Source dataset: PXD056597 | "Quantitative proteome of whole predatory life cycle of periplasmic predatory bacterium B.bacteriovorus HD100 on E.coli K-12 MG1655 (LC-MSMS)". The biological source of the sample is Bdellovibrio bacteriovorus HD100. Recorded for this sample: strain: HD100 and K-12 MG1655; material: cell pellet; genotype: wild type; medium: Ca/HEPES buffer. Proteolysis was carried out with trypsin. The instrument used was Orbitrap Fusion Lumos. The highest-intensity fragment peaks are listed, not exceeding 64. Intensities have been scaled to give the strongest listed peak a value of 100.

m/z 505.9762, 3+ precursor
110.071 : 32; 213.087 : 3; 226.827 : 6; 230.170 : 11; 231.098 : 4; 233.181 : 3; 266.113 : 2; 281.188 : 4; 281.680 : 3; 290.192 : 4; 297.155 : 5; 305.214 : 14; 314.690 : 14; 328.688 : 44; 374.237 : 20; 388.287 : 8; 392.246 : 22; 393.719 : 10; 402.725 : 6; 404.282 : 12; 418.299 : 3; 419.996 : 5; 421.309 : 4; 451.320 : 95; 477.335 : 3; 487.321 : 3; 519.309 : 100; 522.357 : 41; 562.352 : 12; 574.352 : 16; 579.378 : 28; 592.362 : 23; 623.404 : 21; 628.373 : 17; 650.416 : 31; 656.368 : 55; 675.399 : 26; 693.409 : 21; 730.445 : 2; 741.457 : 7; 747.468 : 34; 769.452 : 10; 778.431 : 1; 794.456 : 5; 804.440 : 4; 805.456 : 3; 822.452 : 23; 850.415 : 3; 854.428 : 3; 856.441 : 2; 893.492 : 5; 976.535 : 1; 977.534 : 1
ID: (tmtpro)-VDHLPAQK(tmtpro) (confident)
Calculated monoisotopic mass: 1514.9066 Da
Bond coverage: 7 of 7
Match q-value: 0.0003
Precursor neutral mass: 1514.907 Da
Order taken from the database: none
Assigned peaks:
m/z 110.071: imm(H)
m/z 281.680: y2-NH3++
m/z 290.192: y2++
m/z 297.155: PAQ internal
m/z 305.214: cleaved tag
m/z 328.688: b3++
m/z 374.237: y4++
m/z 404.282: b1
m/z 451.320: y1
m/z 519.309: b2
m/z 562.352: y2-NH3
m/z 579.378: y2
m/z 628.373: a3
m/z 650.416: y3
m/z 656.368: b3
m/z 730.445: y4-NH3
m/z 741.457: a4
m/z 747.468: y4
m/z 769.452: b4
Probably co-isolated: (tmtpro)-SLSTEATAK(tmtpro) [z=3] - y2 522.357, b3 592.362, y3 623.404, b4 693.409, b5 822.452, b6 893.492